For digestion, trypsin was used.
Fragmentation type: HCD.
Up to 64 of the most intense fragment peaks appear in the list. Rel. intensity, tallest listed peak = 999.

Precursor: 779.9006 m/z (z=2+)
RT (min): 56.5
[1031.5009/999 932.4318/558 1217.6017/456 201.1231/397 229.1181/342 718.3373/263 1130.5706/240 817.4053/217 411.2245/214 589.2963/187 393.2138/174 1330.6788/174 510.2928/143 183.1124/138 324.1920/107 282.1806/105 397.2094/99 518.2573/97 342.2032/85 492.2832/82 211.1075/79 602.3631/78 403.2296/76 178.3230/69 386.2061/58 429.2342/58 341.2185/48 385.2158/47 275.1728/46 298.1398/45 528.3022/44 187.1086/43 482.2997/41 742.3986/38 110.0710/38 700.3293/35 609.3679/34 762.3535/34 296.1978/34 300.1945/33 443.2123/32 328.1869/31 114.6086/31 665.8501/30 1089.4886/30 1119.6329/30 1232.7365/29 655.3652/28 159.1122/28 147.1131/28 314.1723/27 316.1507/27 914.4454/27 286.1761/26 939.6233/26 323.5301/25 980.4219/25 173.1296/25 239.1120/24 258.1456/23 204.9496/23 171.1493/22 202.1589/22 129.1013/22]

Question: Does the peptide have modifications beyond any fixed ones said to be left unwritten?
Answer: No modification to report.

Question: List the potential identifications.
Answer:
* EVLSVVDVEADQQK [99%]

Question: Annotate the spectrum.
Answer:
147.1131  y1
275.1728  y2
403.2296  y3
518.2573  y4
589.2963  y5
718.3373  y6
817.4053  y7
932.4318  y8
1031.5009  y9
1130.5706  y10
1217.6017  y11
1330.6788  y12
665.8501  y12(2+)
229.1181  b2
342.2032  b3
429.2342  b4
528.3022  b5
742.3986  b7
129.1013  y1-H2O
258.1456  y2-NH3
386.2061  y3-NH3
700.3293  y6-H2O
211.1075  b2-H2O
324.1920  b3-H2O
411.2245  b4-H2O
510.2928  b5-H2O
201.1231  a2
159.1122  int(SV-CO)
187.1086  int(SV)
282.1806  int(VLS-H2O)
286.1761  int(SVV)
300.1945  int(VLS)
314.1723  int(VVD)
443.2123  int(VDVE)

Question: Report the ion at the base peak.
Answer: It is y9 at m/z 1031.5009: the last 9 residues (VDVEADQQK), charge 1+.

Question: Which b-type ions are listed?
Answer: b2, b3, b4, b5 and b7.

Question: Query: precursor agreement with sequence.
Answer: From the calculated m/z, 779.9016, an error of -1.3 ppm follows.

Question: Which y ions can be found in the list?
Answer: y1, y2, y3, y4, y5, y6, y7, y8, y9, y10, y11 and y12.